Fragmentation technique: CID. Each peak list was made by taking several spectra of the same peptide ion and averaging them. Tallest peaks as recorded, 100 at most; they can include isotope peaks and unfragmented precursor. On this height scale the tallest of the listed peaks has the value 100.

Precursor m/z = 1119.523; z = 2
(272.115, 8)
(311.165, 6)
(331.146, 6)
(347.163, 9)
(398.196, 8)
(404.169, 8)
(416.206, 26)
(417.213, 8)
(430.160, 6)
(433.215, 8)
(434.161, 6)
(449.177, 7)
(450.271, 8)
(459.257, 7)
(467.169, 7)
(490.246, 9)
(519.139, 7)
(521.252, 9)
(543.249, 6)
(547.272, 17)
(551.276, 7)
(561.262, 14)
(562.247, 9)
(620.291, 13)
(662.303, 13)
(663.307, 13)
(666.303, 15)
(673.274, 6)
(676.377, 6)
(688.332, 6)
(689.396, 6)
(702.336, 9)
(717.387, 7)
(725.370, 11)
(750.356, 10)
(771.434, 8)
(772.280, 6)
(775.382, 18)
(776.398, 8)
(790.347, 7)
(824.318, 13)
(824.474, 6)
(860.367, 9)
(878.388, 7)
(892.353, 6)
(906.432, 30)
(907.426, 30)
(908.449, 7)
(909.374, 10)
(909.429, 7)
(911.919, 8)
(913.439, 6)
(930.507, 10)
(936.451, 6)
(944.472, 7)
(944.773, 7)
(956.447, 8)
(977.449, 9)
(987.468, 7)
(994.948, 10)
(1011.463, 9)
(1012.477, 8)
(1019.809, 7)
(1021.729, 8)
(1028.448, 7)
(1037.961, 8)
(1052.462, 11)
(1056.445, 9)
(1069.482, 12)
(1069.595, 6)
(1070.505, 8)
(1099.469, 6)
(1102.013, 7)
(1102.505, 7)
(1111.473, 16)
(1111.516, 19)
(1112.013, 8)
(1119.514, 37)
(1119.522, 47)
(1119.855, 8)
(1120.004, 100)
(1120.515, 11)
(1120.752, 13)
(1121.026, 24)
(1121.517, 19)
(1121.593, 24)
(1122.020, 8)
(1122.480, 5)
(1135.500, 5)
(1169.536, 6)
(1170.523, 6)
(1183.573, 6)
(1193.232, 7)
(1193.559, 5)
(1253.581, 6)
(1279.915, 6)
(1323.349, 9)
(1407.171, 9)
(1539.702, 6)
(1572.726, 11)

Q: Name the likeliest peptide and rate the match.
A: NTLSYSENFLYMLDSLGDR
Reliability: almost certain
Alternatives: none

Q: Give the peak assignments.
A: y3 (347.163) | y5 (547.272) | y6 (662.303) | y7 (775.382) | y8 (906.432) | y9 (1069.482) | y13 (1572.726) | y15^2 (911.919) | b4 (416.206) | b6 (666.303) | b8 (909.374) | b9 (1056.445) | b10 (1169.536) | y9-NH3 (1052.462) | b3-H2O (311.165) | b4-H2O (398.196) | b5-H2O (561.262) | b5-NH3 (562.247) | b8-NH3 (892.353) | a9 (1028.448) | p^2 (1119.514) | internal SYSE (467.169) | b4 M+1 (417.213) | y7 M+1 (776.398) | y8 M+1 (907.426) | b10 M+1 (1170.523)

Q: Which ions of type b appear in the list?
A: b4, b6, b8, b9 and b10.

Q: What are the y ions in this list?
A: y3, y5, y6, y7, y8, y9, y13 and y15.

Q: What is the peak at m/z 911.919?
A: mz=911.919; ion=y15^2; description=the last 15 residues (YSENFLYMLDSLGDR), charge 2+